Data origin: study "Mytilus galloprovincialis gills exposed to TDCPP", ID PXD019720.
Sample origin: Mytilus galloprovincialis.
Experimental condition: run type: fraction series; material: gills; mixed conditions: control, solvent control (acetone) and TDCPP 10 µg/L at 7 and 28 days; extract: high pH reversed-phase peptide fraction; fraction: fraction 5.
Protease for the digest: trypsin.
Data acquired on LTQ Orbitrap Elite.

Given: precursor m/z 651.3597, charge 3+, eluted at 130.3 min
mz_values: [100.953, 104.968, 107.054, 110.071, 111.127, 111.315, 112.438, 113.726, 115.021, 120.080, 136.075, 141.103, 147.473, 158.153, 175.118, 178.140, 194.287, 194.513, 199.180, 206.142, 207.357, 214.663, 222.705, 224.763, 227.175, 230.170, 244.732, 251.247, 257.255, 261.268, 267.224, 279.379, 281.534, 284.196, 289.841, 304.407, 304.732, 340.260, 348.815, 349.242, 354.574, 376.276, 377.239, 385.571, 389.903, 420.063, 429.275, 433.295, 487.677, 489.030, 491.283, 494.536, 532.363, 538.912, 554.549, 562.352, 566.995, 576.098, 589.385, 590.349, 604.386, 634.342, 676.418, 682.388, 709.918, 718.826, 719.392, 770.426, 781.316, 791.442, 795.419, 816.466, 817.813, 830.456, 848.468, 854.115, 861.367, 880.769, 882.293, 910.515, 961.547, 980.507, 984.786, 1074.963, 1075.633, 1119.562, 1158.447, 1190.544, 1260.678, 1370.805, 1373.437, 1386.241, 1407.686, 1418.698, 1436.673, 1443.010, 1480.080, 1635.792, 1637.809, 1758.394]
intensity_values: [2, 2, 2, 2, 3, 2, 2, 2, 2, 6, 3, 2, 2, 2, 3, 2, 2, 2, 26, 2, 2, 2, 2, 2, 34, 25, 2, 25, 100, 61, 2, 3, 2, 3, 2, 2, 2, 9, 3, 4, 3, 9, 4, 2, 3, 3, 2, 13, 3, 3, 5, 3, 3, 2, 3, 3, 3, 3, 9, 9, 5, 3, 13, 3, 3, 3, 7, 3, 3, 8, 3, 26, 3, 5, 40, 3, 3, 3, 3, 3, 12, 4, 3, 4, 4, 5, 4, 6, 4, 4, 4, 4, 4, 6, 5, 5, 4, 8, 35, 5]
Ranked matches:
1. (tmt)-FNVENFRPDEVK(tmt) - 0.90
Theoretical neutral mass: 1951.0569 Da
Error: +0.2 ppm
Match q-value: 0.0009
Protein's organism: Mytilus galloprovincialis
Order not shown by the fragments: N5-F6, P8-D9, E10-V11
Explained peaks: [(816.466, "y5"), (230.170, "cleaved tag"), (590.349, "b3"), (376.276, "y1"), (719.392, "b4"), (120.080, "immonium F"), (491.283, "b2"), (604.386, "y3"), (377.239, "b1"), (980.507, "b6"), (349.242, "a1"), (562.352, "a3")]